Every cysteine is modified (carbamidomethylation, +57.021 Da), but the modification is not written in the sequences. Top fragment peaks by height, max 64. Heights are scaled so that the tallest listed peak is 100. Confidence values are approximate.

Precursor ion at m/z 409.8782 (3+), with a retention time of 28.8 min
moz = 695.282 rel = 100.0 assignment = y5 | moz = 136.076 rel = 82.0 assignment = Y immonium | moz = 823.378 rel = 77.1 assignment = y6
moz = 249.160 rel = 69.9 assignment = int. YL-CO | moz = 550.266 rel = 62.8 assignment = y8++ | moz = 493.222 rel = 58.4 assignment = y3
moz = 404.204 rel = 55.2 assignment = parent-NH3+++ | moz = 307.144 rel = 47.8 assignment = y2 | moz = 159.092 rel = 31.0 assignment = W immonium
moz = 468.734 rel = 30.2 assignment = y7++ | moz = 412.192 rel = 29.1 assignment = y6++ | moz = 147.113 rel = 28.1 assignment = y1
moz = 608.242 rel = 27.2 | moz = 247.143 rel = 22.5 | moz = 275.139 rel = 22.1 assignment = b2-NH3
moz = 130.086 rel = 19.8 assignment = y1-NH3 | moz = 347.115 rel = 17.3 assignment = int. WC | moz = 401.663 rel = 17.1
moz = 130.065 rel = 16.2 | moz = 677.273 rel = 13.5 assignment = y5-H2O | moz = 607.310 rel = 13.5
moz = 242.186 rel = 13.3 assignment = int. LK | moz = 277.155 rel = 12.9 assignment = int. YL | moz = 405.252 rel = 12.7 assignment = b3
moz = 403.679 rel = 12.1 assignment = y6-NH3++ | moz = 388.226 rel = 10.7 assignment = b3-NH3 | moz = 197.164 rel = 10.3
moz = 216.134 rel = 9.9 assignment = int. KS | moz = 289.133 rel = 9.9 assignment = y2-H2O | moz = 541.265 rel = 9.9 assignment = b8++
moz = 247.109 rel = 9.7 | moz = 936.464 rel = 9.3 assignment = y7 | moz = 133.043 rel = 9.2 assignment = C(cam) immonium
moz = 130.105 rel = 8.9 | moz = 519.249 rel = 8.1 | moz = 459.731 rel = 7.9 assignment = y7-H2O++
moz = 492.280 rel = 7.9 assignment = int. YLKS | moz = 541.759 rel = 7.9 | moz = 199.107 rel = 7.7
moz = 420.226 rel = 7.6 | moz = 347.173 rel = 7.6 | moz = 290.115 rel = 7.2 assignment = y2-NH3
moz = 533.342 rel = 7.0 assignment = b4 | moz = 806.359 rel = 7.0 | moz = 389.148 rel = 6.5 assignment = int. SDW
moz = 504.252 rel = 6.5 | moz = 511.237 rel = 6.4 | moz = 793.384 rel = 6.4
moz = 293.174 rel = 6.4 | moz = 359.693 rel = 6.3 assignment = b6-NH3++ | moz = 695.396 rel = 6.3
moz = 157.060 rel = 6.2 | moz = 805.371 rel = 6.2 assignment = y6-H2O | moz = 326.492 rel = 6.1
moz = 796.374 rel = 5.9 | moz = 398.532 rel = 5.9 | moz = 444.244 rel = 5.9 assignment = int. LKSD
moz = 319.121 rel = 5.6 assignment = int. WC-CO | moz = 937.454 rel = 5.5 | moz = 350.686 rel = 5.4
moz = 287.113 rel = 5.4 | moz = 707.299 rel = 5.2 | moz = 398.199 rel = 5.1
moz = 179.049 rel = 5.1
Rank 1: KYLKSDWCK (confidence 99%)
Modified residues: only the fixed ones; Monoisotopic mass: 1226.6118 Da; Share of listed intensity explained: 78%; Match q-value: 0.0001; Protein match: Gremlin-2 (Grem2, O88273); Residues: 66-74; Measured neutral mass: 1226.613 Da

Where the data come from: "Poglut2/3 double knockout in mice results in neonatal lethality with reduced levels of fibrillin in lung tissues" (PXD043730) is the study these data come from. The sample under study is from Mus musculus. Conditioned serum-free medium (acetone precipitated) or decellularized ECM (urea scraped); reduced with TCEP, alkylated with iodoacetamide, trypsin digested, C18 ZipTip desalted; nanoLC C18 90 min gradient, Q Exactive Plus, positive mode, top-10 HCD DDA. Digestion of the proteins employed trypsin. Which fragmentation method? HCD.